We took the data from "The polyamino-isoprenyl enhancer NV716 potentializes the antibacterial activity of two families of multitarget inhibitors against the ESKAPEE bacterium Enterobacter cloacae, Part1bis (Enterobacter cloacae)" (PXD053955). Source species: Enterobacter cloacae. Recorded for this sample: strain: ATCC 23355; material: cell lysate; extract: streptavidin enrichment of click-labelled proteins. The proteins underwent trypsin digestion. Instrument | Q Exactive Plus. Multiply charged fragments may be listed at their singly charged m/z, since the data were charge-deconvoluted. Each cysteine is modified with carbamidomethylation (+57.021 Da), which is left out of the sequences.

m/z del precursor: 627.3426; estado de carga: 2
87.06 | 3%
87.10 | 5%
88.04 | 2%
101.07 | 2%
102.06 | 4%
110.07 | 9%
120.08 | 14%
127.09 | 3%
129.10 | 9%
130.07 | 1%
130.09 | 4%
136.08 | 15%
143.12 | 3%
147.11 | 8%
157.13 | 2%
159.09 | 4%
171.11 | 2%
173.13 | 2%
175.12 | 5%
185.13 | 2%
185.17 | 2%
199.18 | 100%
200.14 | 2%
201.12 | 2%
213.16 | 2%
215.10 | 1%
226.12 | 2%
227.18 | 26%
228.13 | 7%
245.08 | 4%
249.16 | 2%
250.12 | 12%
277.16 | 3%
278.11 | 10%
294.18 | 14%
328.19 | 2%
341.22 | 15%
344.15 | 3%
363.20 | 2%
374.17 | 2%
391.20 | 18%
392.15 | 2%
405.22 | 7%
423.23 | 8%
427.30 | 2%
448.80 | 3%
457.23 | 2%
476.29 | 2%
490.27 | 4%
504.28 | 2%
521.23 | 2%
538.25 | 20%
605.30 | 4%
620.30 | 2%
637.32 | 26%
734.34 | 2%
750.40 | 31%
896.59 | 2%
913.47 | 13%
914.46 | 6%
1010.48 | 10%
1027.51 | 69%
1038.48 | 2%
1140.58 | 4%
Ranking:
#1 LINYLVDEFK (confidence 0.99)
Mods: none
Chemical formula: C60H92N12O17
Error: +0.2 ppm
Share of listed intensity explained: 86%
Bonds covered: 8 of 9
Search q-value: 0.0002
Precursor neutral mass: 1252.671 Da
Identified fragments: 87.06 imm. N, 88.04 imm. D, 102.06 imm. E, 120.08 imm. F, 129.10 y1-H2O, 130.09 y1-NH3, 136.08 imm. Y, 147.11 y1, 185.17 internal LV-CO, 199.18 a2, 200.14 internal IN-CO, 213.16 internal LV, 215.10 internal VD, 227.18 b2, 228.13 internal IN, 245.08 internal DE, 250.12 internal NY-CO, 277.16 y2-NH3, 278.11 internal NY, 294.18 y2, 328.19 internal LVD, 341.22 b3, 344.15 internal VDE, 391.20 internal INY, 392.15 internal DEF, 405.22 y3-H2O, 423.23 y3, 457.23 internal LVDE, 476.29 a4, 490.27 internal NYLV, 504.28 b4, 521.23 y4-NH3, 538.25 y4, 620.30 y5-NH3, 637.32 y5, 750.40 y6, 913.47 y7, 1010.48 y8-NH3, 1027.51 y8